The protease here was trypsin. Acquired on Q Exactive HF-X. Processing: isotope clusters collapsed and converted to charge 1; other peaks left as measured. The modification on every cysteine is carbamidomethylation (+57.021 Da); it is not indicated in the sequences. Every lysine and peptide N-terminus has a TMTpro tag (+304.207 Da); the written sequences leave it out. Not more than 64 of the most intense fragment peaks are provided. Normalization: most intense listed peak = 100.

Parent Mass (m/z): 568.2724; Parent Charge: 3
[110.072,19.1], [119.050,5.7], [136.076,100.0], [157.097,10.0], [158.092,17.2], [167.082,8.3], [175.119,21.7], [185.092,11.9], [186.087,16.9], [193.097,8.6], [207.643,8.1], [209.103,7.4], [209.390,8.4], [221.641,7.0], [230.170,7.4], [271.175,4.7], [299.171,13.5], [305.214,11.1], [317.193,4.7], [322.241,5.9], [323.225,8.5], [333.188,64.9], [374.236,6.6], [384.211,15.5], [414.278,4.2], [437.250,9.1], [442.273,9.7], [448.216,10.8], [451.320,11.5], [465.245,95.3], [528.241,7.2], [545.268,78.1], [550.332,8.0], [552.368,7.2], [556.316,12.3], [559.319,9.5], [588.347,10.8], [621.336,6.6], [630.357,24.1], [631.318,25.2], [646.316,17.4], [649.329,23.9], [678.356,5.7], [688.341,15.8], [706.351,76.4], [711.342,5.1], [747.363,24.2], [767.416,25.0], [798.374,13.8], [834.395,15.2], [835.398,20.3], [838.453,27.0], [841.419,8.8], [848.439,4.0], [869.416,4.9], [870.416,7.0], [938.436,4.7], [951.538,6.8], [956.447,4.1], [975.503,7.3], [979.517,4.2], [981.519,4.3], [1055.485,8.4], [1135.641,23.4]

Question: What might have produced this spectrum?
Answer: CPSGYSTTPDGTR
Probability: 99%
Next best: none

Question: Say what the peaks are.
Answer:
| m/z | ion |
|---|---|
| 136.076 | immonium Y |
| 465.245 | b1 |
| 545.268 | y5 |
| 706.351 | b4 |
| 333.188 | y3 |
| 631.318 | b3-H2O |
| 747.363 | y7 |
| 649.329 | b3 |
| 175.119 | y1 |
| 646.316 | y6 |
| 158.092 | y1-NH3 |
| 688.341 | b4-H2O |
| 834.395 | y8 |
| 185.092 | internal PS |
| 305.214 | intact tag |
| 448.216 | y4 |
| 157.097 | internal PS-CO |
| 437.250 | a1 |
| 841.419 | a5 |
| 167.082 | internal PS-H2O |
| 528.241 | y5-NH3 |
| 621.336 | a3 |
| 678.356 | a4 |
| 869.416 | b5 |
| 938.436 | b6-H2O |
| 956.447 | b6 |

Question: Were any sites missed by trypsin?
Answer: Count: 0.

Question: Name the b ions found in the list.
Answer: b1, b3, b4, b5 and b6.

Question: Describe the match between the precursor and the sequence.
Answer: m/z calculated: 568.2724. Resulting error: 0.0 ppm.